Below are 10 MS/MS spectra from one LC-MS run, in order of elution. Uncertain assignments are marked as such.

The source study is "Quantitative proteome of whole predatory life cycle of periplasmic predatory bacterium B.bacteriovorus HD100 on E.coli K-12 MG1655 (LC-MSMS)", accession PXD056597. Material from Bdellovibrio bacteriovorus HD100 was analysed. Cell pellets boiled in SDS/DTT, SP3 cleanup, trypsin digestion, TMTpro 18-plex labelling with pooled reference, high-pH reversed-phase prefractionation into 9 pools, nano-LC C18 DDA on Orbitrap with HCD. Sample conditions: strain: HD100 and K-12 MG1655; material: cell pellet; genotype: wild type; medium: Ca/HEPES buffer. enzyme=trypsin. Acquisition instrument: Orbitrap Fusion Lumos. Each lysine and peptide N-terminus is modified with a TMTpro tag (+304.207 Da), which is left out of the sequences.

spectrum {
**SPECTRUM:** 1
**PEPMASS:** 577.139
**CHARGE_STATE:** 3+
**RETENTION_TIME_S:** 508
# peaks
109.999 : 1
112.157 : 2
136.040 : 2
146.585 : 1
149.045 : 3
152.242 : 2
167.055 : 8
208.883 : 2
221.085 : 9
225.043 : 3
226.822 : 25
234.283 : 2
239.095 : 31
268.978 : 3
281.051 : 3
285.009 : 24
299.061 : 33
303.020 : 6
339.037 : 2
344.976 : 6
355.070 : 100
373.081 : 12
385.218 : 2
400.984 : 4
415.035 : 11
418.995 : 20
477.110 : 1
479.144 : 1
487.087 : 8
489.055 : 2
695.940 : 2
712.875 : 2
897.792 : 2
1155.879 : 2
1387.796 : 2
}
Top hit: no reliable match

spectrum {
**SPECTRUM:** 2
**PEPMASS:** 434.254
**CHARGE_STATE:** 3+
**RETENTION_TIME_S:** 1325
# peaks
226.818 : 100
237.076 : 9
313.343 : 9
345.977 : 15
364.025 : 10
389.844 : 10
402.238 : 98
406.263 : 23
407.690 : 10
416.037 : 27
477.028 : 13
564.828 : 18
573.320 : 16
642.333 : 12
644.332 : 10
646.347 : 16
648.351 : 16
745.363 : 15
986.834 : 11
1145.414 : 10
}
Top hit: no reliable match

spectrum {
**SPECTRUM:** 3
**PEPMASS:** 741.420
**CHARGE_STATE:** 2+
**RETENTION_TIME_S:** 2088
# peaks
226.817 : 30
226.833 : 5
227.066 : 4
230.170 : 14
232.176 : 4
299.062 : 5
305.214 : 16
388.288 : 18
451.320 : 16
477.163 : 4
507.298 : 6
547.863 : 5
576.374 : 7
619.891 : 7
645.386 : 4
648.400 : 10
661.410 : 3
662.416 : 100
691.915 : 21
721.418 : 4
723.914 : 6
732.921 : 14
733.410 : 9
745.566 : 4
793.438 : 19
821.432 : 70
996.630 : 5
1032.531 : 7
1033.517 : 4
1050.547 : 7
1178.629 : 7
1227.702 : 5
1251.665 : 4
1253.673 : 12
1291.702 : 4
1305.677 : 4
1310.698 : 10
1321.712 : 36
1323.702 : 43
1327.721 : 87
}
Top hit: unidentified

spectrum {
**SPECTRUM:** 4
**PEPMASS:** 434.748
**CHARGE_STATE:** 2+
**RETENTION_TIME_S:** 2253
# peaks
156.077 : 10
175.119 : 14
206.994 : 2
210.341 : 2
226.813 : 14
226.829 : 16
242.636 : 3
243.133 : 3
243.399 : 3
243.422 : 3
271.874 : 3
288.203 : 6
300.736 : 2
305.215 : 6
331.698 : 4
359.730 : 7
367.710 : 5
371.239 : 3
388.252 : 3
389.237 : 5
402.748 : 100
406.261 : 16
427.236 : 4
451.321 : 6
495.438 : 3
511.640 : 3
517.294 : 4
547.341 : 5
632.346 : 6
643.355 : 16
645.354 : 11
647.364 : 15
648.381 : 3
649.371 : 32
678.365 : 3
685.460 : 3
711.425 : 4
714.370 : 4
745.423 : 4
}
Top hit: not identified

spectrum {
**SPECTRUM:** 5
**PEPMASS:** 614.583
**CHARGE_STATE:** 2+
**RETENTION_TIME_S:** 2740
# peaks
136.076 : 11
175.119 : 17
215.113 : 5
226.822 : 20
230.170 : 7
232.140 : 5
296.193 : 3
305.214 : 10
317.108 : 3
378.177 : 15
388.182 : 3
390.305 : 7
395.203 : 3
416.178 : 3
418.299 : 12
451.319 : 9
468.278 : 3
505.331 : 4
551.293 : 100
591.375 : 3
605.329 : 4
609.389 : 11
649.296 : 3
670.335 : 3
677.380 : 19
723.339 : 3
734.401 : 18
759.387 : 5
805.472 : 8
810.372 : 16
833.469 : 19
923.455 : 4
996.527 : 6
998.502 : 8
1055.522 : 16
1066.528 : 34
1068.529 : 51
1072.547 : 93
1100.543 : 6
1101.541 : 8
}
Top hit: not identified
Seems to contain ions of: ISGDGVYGR (2+), giving 175.119 y_1+; 232.140 y_2+; 395.203 y_3+; 505.331 b_2+; 551.293 y_5+; 677.380 b_4+; 723.339 y_7+; 734.401 b_5+; 810.372 y_8+; 833.469 b_6+; 996.527 b_7+

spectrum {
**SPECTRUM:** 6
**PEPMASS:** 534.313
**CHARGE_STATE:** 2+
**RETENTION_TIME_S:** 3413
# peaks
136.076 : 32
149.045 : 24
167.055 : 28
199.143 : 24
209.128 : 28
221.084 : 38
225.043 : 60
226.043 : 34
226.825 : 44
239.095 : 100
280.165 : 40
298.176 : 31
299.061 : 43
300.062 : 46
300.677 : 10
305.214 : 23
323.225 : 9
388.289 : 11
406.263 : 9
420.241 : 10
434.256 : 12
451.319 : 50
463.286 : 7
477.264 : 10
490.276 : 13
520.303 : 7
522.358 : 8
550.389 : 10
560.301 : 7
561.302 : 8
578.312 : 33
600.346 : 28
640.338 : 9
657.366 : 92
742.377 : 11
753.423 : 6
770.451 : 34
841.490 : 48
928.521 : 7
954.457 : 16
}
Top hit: not identified

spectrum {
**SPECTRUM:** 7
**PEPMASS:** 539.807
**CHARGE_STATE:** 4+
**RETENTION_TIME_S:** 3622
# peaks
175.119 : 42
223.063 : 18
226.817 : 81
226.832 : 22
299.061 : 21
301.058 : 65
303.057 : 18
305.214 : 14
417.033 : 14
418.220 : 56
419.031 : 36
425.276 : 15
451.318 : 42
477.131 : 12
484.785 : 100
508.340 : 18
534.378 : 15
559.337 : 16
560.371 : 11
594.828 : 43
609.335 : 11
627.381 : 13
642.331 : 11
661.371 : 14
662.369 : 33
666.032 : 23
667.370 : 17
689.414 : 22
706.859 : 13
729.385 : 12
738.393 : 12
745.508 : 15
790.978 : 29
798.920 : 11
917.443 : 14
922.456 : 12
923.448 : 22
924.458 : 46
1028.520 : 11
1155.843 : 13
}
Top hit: RVLAEAEDARNPLLER
Assignment confidence: 80%
Alternative assignments: other (20%)
Fragment assignments: 175.119 y_1+; 305.214 whole tag; 484.785 y_8++; 594.828 b_8++; 627.381 y_5+; 642.331 y_11++; 661.371 b_15+++; 706.859 y_12++; 798.920 y_14++

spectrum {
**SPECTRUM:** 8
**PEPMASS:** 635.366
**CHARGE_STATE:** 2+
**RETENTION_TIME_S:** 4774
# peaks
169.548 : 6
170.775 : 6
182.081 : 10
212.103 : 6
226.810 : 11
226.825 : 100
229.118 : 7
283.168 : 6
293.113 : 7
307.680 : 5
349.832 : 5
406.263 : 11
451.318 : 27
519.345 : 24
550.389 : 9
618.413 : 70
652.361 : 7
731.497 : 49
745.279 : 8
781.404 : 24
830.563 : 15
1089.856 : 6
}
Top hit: TIVIVEEY
Assignment confidence: 90%
Fragment assignments: 182.081 y_1+; 229.118 internal VE; 293.113 y_2-H2O+; 406.263 b_1+; 519.345 b_2+; 618.413 b_3+; 731.497 b_4+; 830.563 b_5+

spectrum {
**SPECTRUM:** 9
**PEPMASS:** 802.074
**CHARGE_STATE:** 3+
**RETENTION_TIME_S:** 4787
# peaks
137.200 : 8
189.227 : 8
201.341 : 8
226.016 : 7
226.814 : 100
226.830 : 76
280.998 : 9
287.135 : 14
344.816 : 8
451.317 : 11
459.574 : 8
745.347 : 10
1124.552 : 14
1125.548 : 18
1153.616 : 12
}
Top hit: unknown

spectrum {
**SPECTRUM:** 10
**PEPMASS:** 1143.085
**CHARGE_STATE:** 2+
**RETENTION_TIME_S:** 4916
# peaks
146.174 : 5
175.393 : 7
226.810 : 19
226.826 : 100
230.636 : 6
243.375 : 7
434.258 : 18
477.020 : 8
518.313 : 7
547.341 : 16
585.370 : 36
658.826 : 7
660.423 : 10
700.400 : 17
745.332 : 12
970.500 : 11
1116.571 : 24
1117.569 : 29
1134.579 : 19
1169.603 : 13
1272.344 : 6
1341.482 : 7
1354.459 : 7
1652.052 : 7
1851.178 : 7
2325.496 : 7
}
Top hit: none found